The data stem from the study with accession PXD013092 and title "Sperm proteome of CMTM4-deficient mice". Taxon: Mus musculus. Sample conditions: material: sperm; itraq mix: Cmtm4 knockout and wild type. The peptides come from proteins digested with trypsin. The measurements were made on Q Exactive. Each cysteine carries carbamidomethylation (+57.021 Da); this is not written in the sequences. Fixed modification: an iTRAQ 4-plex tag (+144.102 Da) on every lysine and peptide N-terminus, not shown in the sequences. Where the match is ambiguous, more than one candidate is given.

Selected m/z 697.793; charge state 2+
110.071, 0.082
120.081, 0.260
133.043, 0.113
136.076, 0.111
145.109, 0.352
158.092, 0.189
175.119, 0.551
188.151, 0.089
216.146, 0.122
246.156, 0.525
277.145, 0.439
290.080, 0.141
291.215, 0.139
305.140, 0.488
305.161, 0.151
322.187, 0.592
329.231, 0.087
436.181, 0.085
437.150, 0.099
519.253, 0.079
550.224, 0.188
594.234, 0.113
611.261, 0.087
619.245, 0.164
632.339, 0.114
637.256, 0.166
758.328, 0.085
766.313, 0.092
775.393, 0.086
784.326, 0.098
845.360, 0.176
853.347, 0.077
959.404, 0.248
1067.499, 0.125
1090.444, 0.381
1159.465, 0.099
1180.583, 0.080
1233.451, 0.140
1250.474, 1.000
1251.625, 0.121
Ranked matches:
1. CMNSFCEFR (0.99)
Modifications: only the fixed ones
Chemical formula: C55[13C]3H87N16[15N]O17S3
Cleavages seen: 7 of 8
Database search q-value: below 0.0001
Labelled peaks: 120.081 (imm(F)) | 133.043 (imm(C(cam))) | 145.109 (whole tag) | 158.092 (y1-17) | 175.119 (y1) | 277.145 (a1) | 290.080 (int. CE) | 305.140 (b1) | 305.161 (y2-17) | 322.187 (y2) | 436.181 (b2) | 437.150 (int. FCE) | 550.224 (b3) | 594.234 (y4-17) | 611.261 (y4) | 619.245 (b4-18) | 637.256 (b4) | 758.328 (y5) | 766.313 (b5-18) | 784.326 (b5) | 845.360 (y6) | 959.404 (y7) | 1090.444 (y8)